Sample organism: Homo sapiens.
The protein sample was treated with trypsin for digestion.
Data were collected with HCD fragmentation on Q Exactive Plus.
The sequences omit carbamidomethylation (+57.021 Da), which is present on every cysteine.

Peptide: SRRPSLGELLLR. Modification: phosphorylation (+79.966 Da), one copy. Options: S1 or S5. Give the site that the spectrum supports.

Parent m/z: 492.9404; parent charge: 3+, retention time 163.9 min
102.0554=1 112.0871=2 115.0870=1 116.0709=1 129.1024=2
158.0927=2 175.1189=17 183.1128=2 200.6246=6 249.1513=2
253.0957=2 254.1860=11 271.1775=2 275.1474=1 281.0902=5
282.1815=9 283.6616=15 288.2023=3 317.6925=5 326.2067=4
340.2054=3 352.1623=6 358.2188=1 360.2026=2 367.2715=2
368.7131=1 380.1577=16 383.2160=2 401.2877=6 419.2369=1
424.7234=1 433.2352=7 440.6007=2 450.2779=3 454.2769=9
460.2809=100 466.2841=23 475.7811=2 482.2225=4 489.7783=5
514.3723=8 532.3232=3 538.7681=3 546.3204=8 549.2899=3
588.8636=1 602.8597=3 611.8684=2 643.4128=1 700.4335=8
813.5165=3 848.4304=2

A fit to b3 2+ at 200.6246 and b4 2+ at 249.1513 is obtained with S5 and not with S1. The site of modification is S5; the peptide is SRRPS[+79.9663]LGELLLR.

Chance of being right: 98%
Assigned peaks:
E immonium	102.0554
R-NH3 immonium	112.0871
y1-NH3	158.0927
y1	175.1189
b3 2+	200.6246
b4 2+	249.1513
int. S[+79.9663]L-CO	253.0957
y2-NH3	271.1775
int. S[+79.9663]L	281.0902
b5-H3PO4 2+	283.6616
y2	288.2023
b6-H3PO4 2+	340.2054
b7-H3PO4 2+	368.7131
b3-NH3	383.2160
y3	401.2877
b8-H3PO4 2+	433.2352
prec-H3PO4 3+	460.2809
b8 2+	482.2225
b9-H3PO4 2+	489.7783
y4	514.3723
b9 2+	538.7681
b10-H3PO4 2+	546.3204
b11-H3PO4 2+	602.8597
y5	643.4128
y6	700.4335
y7	813.5165